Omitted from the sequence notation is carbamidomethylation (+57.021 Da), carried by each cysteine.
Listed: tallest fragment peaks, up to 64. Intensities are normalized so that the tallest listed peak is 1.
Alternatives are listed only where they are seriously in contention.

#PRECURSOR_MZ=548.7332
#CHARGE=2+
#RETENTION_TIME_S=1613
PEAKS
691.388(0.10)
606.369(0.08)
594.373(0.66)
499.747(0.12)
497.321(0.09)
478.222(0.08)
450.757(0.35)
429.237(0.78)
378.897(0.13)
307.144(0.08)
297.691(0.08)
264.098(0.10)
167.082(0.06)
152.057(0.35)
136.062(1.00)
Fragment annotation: 497.321 y4 | 594.373 y5 +P | 297.691 y5^2 | 499.747 prec-H3PO4^2
Best match: AS(+79.97)PS(+79.97)PPPKR
ID confidence: strong, 90%
Runners-up: nothing close
Modifications: phosphorylation on S2 and phosphorylation on S4
Calculated monoisotopic mass: 1095.4515 Da
Precursor error: +0.3 ppm
Share of listed intensity explained: 23%
Protein match: Serine/arginine repetitive matrix protein 1 (SRRM1, Q8IYB3)
Protein positions: 625-633
Organism: Homo sapiens
Observed mass: 1095.452 Da
Stretches of unproven order: A1-S4, P6-R9

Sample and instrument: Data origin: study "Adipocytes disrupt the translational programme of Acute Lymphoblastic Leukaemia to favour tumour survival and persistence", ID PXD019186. This sample is of Homo sapiens origin. Sample conditions: strain: Nalm-6; material: leukaemia cells isolated from co-culture; health: acute lymphoblastic leukaemia; medium: RPMI 1640 with 10% FBS; extract: phosphopeptides (TiO2 enrichment). The protein sample was treated with trypsin for digestion. Tandem mass spectra were obtained on Q Exactive.